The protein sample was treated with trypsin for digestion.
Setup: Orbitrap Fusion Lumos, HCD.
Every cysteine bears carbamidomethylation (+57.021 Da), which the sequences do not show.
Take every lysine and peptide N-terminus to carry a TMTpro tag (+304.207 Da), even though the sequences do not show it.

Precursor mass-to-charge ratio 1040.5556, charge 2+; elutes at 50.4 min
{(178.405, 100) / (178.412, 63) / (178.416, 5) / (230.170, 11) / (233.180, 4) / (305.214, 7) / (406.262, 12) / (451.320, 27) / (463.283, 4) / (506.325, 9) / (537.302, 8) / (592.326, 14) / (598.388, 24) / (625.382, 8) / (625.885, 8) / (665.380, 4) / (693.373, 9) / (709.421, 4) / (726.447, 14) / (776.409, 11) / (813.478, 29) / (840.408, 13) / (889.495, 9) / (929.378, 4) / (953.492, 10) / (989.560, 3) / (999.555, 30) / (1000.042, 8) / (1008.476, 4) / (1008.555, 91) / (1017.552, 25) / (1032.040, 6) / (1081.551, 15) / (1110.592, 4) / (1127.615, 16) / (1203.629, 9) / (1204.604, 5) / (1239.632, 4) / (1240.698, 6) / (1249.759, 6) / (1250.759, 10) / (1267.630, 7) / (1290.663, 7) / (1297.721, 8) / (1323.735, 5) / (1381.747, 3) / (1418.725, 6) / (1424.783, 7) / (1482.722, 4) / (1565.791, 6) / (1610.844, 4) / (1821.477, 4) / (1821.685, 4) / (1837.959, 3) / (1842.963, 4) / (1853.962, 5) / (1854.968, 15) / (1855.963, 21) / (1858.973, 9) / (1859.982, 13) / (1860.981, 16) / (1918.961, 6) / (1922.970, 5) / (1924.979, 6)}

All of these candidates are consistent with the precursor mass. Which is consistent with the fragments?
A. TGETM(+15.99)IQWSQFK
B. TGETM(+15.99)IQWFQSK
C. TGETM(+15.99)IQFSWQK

Answer: A

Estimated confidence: 99%
Marked peaks: precursor-64^2 at 1008.56; y5 at 999.56; y4 at 813.48; y1 at 451.32; b7-64 at 1017.55; y2 at 598.39; y6 at 1127.62; b7 at 1081.55; y3 at 726.45; b3 at 592.33; b5 at 840.41; b1 at 406.26; b5-64 at 776.41; b6 at 953.49; b6-64 at 889.50; b4 at 693.37; b8-64 at 1203.63; y9-64 at 1424.78; b9-64 at 1290.66; b8 at 1267.63; whole tag at 305.21; b10-64 at 1418.73; b11-64 at 1565.79; y7 at 1240.70; precursor-17^2 at 1032.04; y8-64 at 1323.74; a8 at 1239.63; y6-17 at 1110.59; y3-17 at 709.42; b10 at 1482.72; a4 at 665.38; b2 at 463.28; y11-64 at 1610.84